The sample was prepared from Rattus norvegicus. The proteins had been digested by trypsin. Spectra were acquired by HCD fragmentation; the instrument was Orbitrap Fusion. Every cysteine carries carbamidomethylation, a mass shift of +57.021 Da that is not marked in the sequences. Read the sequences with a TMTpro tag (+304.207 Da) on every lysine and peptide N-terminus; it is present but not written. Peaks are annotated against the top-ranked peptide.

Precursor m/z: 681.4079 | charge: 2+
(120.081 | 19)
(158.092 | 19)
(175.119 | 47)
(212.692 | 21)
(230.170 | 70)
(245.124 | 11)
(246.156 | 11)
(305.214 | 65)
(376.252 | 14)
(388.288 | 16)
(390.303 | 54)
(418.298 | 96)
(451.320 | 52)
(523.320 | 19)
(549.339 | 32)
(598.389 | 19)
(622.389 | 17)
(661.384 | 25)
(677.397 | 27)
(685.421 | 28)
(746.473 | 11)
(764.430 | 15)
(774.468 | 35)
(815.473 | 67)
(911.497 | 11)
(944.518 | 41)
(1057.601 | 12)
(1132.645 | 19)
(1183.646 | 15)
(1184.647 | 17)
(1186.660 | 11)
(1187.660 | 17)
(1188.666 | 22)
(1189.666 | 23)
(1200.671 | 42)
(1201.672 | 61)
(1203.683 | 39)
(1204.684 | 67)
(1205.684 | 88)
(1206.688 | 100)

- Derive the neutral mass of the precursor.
  It is 1360.801 Da, since (m/z − 1.00728) × 2 gives that value.

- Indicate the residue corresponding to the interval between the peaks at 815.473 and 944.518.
  They sit 129.045 apart, and that matches glutamate (E) (residue mass 129.043).

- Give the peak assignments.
  158.092 [y1-17]; 175.119 [y1]; 245.124 [y2-17]; 305.214 [intact tag]; 390.303 [a1]; 418.298 [b1]; 661.384 [b4]; 746.473 [a5]; 774.468 [b5]; 815.473 [y9]; 944.518 [y10]

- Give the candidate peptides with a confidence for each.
  LEGGLVGGLSR [0.99]

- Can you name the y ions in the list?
  y1, y9 and y10.

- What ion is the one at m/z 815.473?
  m/z: 815.473 | Ion: y9 | Description: the last 9 residues (GGLVGGLSR), charge 1+

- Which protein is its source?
  Formin 2 (Fmn2, A0A8I6AUE2), residues 455 to 465 (shared; other genes: 1).